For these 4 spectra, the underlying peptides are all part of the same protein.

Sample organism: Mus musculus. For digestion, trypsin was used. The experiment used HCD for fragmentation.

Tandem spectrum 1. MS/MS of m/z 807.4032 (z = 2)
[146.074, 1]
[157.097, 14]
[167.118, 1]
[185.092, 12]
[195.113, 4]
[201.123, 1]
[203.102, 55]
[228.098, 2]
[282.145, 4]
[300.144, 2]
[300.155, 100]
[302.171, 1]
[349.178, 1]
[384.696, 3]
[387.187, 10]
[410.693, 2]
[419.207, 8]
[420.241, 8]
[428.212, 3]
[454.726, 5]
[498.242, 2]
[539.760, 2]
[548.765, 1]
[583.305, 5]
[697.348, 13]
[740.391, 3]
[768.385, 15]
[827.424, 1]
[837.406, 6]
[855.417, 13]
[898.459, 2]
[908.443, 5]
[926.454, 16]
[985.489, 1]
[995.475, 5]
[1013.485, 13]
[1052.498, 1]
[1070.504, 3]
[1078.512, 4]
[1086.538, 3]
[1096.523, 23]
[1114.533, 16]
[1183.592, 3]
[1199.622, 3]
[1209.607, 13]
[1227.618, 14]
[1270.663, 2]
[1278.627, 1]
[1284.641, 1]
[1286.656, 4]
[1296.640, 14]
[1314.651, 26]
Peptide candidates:
* [+304.2071]-DYNASASTISPPS (0.99)
Fragment matches:
167.118	internal PP-CO
185.092	y(2)-H2O
195.113	internal PP
201.123	internal IS
203.102	y(2)
282.145	y(3)-H2O
300.155	y(3)
302.171	internal STI
387.187	y(4)
420.241	b(1)
583.305	b(2)
697.348	b(3)
740.391	a(4)
768.385	b(4)
827.424	a(5)
837.406	b(5)-H2O
855.417	b(5)
898.459	a(6)
908.443	b(6)-H2O
926.454	b(6)
985.489	a(7)
995.475	b(7)-H2O
1013.485	b(7)
1086.538	a(8)
1096.523	b(8)-H2O
1114.533	b(8)
1199.622	a(9)
1209.607	b(9)-H2O
1227.618	b(9)
1286.656	a(10)
1296.640	b(10)-H2O
1314.651	b(10)

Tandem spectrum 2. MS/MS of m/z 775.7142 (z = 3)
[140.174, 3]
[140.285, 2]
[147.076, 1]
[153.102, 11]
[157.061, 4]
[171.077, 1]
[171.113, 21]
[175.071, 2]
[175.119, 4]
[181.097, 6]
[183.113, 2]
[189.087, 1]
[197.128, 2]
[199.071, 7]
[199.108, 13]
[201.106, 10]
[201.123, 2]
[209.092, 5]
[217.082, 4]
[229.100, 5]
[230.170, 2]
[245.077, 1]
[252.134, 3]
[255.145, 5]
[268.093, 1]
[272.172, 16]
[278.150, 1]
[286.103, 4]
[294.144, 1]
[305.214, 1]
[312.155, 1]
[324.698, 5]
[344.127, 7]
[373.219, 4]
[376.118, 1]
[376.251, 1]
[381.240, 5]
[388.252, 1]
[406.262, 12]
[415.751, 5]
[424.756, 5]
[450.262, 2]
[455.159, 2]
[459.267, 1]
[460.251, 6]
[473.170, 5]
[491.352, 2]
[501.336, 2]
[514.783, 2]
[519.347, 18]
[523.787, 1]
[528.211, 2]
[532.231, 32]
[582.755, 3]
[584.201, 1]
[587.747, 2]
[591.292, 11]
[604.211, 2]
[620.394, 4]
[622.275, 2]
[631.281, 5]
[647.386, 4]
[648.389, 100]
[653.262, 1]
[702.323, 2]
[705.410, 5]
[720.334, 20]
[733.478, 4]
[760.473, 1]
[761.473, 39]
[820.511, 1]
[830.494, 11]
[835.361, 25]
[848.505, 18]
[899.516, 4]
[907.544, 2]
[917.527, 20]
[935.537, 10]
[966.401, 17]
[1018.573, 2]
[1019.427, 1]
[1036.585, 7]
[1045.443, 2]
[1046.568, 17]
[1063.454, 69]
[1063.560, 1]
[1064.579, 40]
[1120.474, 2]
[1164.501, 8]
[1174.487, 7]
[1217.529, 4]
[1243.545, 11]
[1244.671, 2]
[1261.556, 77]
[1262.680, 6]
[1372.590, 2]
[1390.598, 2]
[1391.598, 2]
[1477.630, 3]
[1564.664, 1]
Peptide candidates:
* [+304.2071]-TIEISSEPTPMDEMSTPR (0.99)
Fragment matches:
147.076	internal SS-CO
157.061	internal SS-H2O
171.077	internal ST-H2O
171.113	internal PT-CO
175.071	internal SS
175.119	y(1)
181.097	internal PT-H2O
183.113	internal IS-H2O
189.087	internal ST
199.071	internal SE-H2O
199.108	internal PT
201.106	internal PM-CO
201.123	internal IS
217.082	internal SE
229.100	internal PM
245.077	internal DE
255.145	y(2)-NH3
272.172	y(2)
305.214	tag ion
344.127	internal PMD
373.219	y(3)
376.118	internal MDE
406.262	b(1)
460.251	y(4)
473.170	internal PMDE
491.352	a(2)
501.336	b(2)-H2O
519.347	b(2)
532.231	y(9)^2+
582.755	y(10)^2+
591.292	y(5)
604.211	internal PMDEM
620.394	a(3)
622.275	y(11)-H2O^2+
631.281	y(11)^2+
648.389	b(3)
702.323	y(6)-H2O
720.334	y(6)
733.478	a(4)
761.473	b(4)
820.511	a(5)
830.494	b(5)-H2O
835.361	y(7)
848.505	b(5)
907.544	a(6)
917.527	b(6)-H2O
935.537	b(6)
966.401	y(8)
1036.585	a(7)
1045.443	y(9)-H2O
1046.568	b(7)-H2O
1063.454	y(9)
1064.579	b(7)
1164.501	y(10)
1243.545	y(11)-H2O
1244.671	b(9)-H2O
1261.556	y(11)
1262.680	b(9)
1372.590	y(12)-H2O
1390.598	y(12)
1391.598	y(12) 13C
1477.630	y(13)
1564.664	y(14)

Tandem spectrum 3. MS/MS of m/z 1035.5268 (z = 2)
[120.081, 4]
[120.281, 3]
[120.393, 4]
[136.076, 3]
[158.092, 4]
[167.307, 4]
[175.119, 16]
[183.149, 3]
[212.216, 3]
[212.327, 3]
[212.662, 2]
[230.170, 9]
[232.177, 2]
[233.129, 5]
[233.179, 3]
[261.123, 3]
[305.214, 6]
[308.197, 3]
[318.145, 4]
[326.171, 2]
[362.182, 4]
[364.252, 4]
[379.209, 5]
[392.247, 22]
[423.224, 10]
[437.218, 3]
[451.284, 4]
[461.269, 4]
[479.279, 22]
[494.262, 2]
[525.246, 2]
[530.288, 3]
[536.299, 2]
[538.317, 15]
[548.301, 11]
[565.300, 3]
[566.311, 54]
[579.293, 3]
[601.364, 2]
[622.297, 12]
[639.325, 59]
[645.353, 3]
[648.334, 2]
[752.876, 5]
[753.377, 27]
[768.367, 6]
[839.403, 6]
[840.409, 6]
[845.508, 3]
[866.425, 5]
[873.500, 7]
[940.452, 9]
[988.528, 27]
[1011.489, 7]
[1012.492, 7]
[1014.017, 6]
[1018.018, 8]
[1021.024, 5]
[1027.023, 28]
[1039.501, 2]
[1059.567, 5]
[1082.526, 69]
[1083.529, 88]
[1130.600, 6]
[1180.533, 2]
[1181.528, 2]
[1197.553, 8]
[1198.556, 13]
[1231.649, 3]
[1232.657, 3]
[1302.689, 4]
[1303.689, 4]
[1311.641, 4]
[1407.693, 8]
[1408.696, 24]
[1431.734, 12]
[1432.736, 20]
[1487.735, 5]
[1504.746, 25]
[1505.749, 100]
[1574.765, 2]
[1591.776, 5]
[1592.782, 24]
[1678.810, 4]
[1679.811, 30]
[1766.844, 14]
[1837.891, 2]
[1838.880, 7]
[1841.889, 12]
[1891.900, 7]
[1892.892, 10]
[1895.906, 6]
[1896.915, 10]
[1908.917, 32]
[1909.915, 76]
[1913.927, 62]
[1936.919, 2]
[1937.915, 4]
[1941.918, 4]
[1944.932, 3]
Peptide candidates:
* [+304.2071]-SSSPPIDAATAEPYGFR (0.99)
Fragment matches:
120.081	immonium F
136.076	immonium Y
158.092	y(1)-NH3
175.119	y(1)
233.129	internal PY-CO
261.123	internal PY
305.214	tag ion
308.197	internal PPI
318.145	internal PYG
326.171	internal PID
362.182	y(3)-NH3
364.252	a(1)
379.209	y(3)
392.247	b(1)
423.224	internal PPID
451.284	a(2)
461.269	b(2)-H2O
479.279	b(2)
494.262	internal PPIDA
525.246	y(4)-NH3
538.317	a(3)
548.301	b(3)-H2O
565.300	internal PPIDAA
566.311	b(3)
622.297	y(5)-NH3
639.325	y(5)
645.353	b(4)-H2O
752.876	y(14)^2+
768.367	y(6)
839.403	y(7)
840.409	y(7) 13C
845.508	a(6)
873.500	b(6)
940.452	y(8)
988.528	b(7)
1011.489	y(9)
1012.492	y(9) 13C
1027.023	prec-NH3^2+
1059.567	b(8)
1082.526	y(10)
1083.529	y(10) 13C
1130.600	b(9)
1180.533	y(11)-NH3
1181.528	y(11)-NH3 13C
1197.553	y(11)
1231.649	b(10)
1232.657	b(10) 13C
1302.689	b(11)
1303.689	b(11) 13C
1407.693	y(13)
1431.734	b(12)
1432.736	b(12) 13C
1504.746	y(14)
1591.776	y(15)
1678.810	y(16)

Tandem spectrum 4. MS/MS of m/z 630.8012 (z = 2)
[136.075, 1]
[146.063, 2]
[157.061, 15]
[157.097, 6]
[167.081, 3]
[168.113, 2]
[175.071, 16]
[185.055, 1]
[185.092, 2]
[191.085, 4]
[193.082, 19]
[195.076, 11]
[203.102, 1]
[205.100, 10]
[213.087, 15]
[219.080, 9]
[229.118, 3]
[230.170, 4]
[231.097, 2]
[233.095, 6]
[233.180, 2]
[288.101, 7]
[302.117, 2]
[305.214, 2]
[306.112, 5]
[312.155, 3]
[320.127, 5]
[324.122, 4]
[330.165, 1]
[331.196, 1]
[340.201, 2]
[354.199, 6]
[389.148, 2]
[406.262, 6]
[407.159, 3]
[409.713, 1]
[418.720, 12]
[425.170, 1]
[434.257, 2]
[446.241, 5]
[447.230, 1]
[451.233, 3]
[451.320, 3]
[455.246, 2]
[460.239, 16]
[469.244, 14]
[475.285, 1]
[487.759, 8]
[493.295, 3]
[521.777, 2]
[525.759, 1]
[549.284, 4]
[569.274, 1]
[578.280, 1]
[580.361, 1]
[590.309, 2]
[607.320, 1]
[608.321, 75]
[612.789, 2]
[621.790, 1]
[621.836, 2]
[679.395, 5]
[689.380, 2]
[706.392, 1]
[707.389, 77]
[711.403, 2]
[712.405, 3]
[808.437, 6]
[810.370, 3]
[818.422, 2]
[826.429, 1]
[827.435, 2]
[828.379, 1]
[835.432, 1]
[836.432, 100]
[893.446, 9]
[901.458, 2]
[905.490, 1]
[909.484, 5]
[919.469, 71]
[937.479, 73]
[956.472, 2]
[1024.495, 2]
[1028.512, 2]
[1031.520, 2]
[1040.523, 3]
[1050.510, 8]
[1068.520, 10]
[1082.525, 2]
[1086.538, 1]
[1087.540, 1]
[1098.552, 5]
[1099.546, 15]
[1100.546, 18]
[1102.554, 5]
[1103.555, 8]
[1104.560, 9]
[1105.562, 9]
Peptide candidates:
* [+304.2071]-TSDVETMSS (0.99)
Fragment matches:
175.071	y(2)-H2O
191.085	internal MS-CO
193.082	y(2)
203.102	internal ET-CO
205.100	internal TM-CO
213.087	internal ET-H2O
219.080	internal MS
229.118	internal VE
231.097	internal ET
233.095	internal TM
302.117	internal TMS-H2O
305.214	tag ion
306.112	y(3)-H2O
312.155	internal VET-H2O
320.127	internal TMS
324.122	y(3)
330.165	internal VET
406.262	b(1)
407.159	y(4)-H2O
425.170	y(4)
475.285	b(2)-H2O
493.295	b(2)
590.309	b(3)-H2O
608.321	b(3)
621.790	prec-H2O^2+
679.395	a(4)
689.380	b(4)-H2O
707.389	b(4)
808.437	a(5)
818.422	b(5)-H2O
836.432	b(5)
909.484	a(6)
919.469	b(6)-H2O
937.479	b(6)
1040.523	a(7)
1050.510	b(7)-H2O
1068.520	b(7)

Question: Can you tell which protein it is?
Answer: Microtubule-associated protein 1B (Map1b, P14873).